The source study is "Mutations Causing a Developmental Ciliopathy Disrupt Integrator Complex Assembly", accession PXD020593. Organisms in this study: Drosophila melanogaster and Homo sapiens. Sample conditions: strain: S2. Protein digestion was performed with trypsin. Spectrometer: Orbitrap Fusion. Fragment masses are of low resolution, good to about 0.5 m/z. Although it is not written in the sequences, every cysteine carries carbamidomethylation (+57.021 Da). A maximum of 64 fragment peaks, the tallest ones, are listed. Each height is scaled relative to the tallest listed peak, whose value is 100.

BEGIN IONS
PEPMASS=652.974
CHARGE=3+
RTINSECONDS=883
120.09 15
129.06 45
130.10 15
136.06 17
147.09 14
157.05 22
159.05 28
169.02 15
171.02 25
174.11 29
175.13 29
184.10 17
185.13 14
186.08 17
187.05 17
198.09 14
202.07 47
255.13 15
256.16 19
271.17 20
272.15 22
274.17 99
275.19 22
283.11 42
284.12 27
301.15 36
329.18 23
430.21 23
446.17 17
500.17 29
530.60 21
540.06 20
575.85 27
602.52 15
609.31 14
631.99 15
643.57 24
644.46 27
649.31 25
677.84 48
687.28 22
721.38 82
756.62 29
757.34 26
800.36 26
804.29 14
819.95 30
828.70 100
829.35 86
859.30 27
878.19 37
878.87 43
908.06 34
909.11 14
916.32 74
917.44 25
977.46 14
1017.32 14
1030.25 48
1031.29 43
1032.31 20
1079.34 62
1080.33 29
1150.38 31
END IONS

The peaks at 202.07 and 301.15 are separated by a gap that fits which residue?
Spacing 99.08 -> valine (V), residue mass 99.07.

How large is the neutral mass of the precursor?
Result 1955.900 Da; calc: (m/z − 1.00728) × 3.

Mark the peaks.
175.13 is y1, 272.15 is y2, 430.21 is y4, 687.28 is y6, 859.30 is y8, 916.32 is y9, 1079.34 is y10, 540.06 is y10++, 1150.38 is y11, 575.85 is y11++, 649.31 is y12++, 677.84 is y13++, 721.38 is y14++, 757.34 is y15++, 800.36 is y16++, 828.70 is y17++, 878.87 is y18++, 202.07 is b2, 301.15 is b3, 157.05 is y1-H2O, 255.13 is y2-NH3, 184.10 is b2-H2O, 283.11 is b3-H2O, 174.11 is a2, 120.09 is immonium F, 136.06 is immonium Y, 917.44 is y9 iso1, 1080.33 is y10 iso1

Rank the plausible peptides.
* NSVGSASGFAYGGDKESAPR 99%

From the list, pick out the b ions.
b2 and b3.